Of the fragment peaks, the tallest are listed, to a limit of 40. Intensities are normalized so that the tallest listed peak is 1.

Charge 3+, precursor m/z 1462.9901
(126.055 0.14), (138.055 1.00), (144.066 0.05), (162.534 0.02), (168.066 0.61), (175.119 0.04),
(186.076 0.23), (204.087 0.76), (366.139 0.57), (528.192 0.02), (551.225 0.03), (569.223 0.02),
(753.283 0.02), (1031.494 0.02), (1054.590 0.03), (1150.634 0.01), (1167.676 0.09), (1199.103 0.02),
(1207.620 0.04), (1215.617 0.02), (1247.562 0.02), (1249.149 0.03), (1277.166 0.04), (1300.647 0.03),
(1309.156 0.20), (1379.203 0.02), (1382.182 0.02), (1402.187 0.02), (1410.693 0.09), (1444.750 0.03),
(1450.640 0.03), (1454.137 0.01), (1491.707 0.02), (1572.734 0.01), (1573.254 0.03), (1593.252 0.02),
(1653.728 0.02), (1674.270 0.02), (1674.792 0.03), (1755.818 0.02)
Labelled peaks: 175.119 = y1 +R | 551.225 = y4 +NM(+15.99)D | 753.283 = y6 +SD | 1247.562 = y11 | 1054.590 = b9 | 1167.676 = b10 +L | 138.055 = oxonium HexNAc fragment | 144.066 = oxonium HexNAc fragment | 168.066 = oxonium HexNAc-2H2O | 186.076 = oxonium HexNAc-H2O | 204.087 = oxonium HexNAc | 366.139 = oxonium HexHexNAc | 528.192 = oxonium Hex2HexNAc | 1207.620 = Y0²⁺ | 1309.156 = Y1²⁺ | 1382.182 = Y1+Fuc²⁺ | 1410.693 = Y2²⁺
Proposed peptide: KIESINQQLLPLGN(+1971.72)ISDNM(+15.99)DR isolated at M+1
ID confidence: 90%
Could also be: n/a
Molecular formula: C177H297N35O90S; Calculated monoisotopic mass: 4384.9460 Da; Protein match: Laminin subunit alpha-3 (LAMA3, Q16787); Protein's organism: Homo sapiens; Stretches of unproven order: K1-L9, P11-I15, S16-D17, N18-D20

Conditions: Sample origin: Homo sapiens. Conditions of this sample: material: integrin adhesion complexes from keratinocytes; time: 72 h culture; extract: DTBP-crosslinked integrin adhesion complex isolation, in-gel trypsin digestion. Digested with trypsin. Acquisition instrument: Q Exactive HF.